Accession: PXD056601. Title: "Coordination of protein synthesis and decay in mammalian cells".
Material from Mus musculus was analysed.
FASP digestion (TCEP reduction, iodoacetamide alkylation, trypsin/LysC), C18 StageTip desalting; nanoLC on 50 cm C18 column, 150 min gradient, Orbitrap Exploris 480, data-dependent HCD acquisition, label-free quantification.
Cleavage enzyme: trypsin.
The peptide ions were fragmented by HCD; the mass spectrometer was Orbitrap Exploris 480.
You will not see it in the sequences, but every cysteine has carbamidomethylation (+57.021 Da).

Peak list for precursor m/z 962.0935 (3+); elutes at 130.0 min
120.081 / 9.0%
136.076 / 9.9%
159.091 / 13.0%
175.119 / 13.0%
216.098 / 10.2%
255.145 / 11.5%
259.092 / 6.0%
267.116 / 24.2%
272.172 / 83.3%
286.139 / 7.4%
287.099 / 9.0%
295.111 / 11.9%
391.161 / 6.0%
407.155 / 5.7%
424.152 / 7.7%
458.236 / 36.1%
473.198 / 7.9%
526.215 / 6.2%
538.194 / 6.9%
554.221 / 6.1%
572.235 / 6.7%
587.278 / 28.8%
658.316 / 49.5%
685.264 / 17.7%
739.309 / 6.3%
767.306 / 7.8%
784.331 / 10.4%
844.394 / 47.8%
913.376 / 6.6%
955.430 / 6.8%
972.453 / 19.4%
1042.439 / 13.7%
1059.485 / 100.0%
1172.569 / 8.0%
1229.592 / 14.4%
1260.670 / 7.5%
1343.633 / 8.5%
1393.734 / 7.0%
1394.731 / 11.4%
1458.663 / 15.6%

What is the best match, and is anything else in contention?
MYENFVEEVDAVDNGISQWAEGEPR - 0.99

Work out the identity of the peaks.
| m/z | ion |
|---|---|
| 175.119 | y1 |
| 272.172 | y2 |
| 458.236 | y4 |
| 587.278 | y5 |
| 658.316 | y6 |
| 844.394 | y7 |
| 972.453 | y8 |
| 1059.485 | y9 |
| 1172.569 | y10 |
| 1229.592 | y11 |
| 1343.633 | y12 |
| 1458.663 | y13 |
| 295.111 | b2 |
| 424.152 | b3 |
| 538.194 | b4 |
| 685.264 | b5 |
| 784.331 | b6 |
| 913.376 | b7 |
| 255.145 | y2-NH3 |
| 955.430 | y8-NH3 |
| 767.306 | b6-NH3 |
| 267.116 | a2 |
| 216.098 | int SQ |
| 259.092 | int EE |
| 286.139 | int VDA |
| 287.099 | int DNG |
| 391.161 | int ENF |
| 407.155 | int YEN |
| 554.221 | int YENF |
| 120.081 | Imm-F |
| 136.076 | Imm-Y |
| 159.091 | Imm-W |

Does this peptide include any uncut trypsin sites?
The peptide contains none.

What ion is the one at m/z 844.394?
The m/z 844.394 peak is y7, meaning the last 7 residues (WAEGEPR), charge 1+.